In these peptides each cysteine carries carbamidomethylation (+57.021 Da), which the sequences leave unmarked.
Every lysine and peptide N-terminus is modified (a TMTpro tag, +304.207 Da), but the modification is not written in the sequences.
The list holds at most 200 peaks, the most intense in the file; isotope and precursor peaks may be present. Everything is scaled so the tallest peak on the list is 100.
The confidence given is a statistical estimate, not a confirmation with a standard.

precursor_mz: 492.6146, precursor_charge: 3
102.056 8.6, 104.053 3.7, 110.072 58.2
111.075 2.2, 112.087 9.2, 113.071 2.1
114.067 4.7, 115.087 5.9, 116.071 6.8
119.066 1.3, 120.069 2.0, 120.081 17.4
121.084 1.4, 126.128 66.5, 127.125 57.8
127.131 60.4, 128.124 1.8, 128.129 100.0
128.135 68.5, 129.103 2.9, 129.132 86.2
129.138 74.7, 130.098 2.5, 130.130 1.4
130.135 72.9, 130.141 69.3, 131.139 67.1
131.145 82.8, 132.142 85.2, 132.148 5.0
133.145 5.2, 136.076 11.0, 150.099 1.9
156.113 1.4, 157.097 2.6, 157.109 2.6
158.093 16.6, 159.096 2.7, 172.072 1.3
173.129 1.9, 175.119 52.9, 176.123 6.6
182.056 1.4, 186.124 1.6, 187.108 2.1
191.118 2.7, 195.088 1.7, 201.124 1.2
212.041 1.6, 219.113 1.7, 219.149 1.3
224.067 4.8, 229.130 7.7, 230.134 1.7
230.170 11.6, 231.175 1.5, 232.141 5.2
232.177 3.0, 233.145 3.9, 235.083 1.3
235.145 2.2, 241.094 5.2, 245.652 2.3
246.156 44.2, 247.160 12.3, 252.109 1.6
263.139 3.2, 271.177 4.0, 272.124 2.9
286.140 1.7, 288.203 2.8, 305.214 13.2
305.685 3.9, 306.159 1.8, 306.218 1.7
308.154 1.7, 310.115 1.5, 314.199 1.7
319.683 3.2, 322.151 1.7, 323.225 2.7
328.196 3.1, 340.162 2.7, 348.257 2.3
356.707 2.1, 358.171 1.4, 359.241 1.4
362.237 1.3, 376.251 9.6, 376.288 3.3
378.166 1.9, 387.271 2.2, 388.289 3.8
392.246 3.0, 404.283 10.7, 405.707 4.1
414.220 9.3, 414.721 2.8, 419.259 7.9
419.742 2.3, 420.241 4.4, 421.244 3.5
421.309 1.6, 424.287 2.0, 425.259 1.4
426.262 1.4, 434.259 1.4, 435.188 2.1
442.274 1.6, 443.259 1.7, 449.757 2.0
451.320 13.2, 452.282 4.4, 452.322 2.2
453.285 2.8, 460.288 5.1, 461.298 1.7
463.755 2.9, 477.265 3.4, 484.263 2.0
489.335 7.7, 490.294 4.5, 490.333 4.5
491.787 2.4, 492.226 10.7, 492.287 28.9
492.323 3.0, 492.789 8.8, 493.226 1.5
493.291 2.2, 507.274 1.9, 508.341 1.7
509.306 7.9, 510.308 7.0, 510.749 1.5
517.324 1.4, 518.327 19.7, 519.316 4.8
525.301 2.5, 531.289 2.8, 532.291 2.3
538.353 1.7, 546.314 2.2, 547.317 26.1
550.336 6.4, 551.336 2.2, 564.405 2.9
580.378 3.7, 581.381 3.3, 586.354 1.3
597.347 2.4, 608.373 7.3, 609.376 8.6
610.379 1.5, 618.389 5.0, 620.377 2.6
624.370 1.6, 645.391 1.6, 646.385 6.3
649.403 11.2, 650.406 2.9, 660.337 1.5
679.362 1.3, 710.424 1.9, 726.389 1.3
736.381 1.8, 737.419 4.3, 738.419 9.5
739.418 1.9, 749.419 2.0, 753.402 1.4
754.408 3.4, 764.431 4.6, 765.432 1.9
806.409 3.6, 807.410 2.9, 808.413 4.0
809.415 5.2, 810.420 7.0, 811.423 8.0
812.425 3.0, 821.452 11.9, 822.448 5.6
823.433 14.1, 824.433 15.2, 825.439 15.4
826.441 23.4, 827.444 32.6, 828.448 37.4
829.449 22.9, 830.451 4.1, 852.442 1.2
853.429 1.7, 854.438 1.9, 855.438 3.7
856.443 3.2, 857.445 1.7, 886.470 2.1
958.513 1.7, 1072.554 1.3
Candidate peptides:
* VNHGDVYVIR (near certain, 99%)
Modifications: only the fixed ones
Mass error: +0.2 ppm
Share of listed intensity explained: 63%
Bond coverage: 9 of 9
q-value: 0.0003
Order taken from the database: none
Interpreted peaks:
mz,ion
110.07,Imm-H
111.08,Imm-H+i
112.09,Imm-R-NH3
126.13,reporter ion
127.13,reporter ion
127.13,reporter ion
128.12,reporter ion
128.13,reporter ion
128.14,reporter ion
129.13,reporter ion
129.14,reporter ion
130.13,reporter ion
130.14,reporter ion
130.14,reporter ion
131.14,reporter ion
131.15,reporter ion
132.14,reporter ion
132.15,reporter ion
133.15,reporter ion
136.08,Imm-Y
157.11,y1-H2O
158.09,y1-NH3
159.10,y1-NH3+i
175.12,y1
176.12,y1+i
271.18,y2-NH3
272.12,internal GDV
288.20,y2
305.21,tag ion
306.22,tag ion+i
310.12,internal HGD
319.68,b3-NH3^2
328.20,b3^2
356.71,b4^2
376.29,a1
378.17,internal DVY
387.27,y3
404.28,b1
405.71,b5-NH3^2
414.22,b5^2
414.72,b5^2+i
435.19,internal GDVY
463.76,b6^2
518.33,b2
550.34,y4
551.34,y4+i
649.40,y5
650.41,y5+i
738.42,precursor^2
764.43,y6
765.43,y6+i
809.42,b5-H2O
821.45,y7
822.45,y7+i
958.51,y8
1072.55,y9

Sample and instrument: Sample from Arabidopsis thaliana. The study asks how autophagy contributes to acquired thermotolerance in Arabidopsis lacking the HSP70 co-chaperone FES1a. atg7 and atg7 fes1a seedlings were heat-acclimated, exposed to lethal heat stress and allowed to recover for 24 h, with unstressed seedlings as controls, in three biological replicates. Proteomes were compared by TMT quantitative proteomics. The sample: material: seedlings; medium: MS solid medium. Protein cleavage by trypsin. Data were collected with HCD fragmentation on Q Exactive HF.